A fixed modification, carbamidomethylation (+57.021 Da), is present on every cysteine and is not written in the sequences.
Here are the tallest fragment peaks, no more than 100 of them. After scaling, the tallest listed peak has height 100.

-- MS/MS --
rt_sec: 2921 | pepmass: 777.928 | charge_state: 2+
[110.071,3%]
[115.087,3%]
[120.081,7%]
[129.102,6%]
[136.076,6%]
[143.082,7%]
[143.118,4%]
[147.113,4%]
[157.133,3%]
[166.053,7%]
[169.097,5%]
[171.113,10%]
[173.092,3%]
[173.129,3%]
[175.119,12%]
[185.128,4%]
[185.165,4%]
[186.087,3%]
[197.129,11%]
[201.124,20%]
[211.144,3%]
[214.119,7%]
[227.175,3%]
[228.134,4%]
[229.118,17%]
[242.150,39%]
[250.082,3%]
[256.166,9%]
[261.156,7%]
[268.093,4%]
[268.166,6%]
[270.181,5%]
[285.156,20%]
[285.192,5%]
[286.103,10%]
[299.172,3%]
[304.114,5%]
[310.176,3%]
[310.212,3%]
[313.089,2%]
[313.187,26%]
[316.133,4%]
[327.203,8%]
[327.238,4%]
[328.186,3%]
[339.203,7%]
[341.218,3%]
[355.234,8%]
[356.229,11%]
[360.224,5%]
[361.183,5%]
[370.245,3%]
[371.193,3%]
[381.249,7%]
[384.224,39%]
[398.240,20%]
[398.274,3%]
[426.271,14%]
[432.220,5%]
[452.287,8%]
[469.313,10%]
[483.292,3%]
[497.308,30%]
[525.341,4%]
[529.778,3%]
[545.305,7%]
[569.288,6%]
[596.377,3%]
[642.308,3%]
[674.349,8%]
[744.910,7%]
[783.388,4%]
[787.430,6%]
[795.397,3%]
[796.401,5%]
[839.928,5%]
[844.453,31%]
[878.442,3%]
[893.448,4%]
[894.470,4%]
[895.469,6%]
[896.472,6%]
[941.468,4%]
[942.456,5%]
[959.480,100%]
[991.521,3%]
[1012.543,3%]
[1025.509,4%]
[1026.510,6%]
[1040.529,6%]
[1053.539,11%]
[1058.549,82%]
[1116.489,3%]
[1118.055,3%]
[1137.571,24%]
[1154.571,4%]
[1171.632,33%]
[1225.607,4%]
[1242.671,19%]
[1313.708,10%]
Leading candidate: AAVAALVN(deam)GIELAGQ(deam)R
Confidence: very high, 99%
Mods: deamidation on N8 and deamidation on Q15 | Share of listed intensity explained: 58% | Protein: NAD-dependent epimerase (BJN34_07790, A0A1U9UNJ6) | Residues: 224-239
Fragment matches: 175.119 y1, 361.183 y3, 432.220 y4, 545.305 y5, 674.349 y6, 787.430 y7, 844.453 y8, 959.480 y9, 1058.549 y10, 529.778 y10^2, 1171.632 y11, 1242.671 y12, 1313.708 y13, 143.082 b2, 242.150 b3, 313.187 b4, 384.224 b5, 497.308 b6, 596.377 b7, 941.468 y9-H2O, 942.456 y9-NH3, 1040.529 y10-H2O, 115.087 a2, 285.192 a4, 356.229 a5, 469.313 a6, 143.118 internal-AV-CO, 157.133 internal-AL-CO, 171.113 internal-AV, 185.128 internal-AL, 256.166 internal-AAL, 328.186 internal-LVN(deam), 355.234 internal-VAAL, 371.193 internal-ELAG

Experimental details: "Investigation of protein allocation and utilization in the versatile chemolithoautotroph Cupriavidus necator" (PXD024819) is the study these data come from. The specimen is from Cupriavidus necator H16. Digested with trypsin. Note that the data were acquired on Q Exactive HF with HCD fragmentation.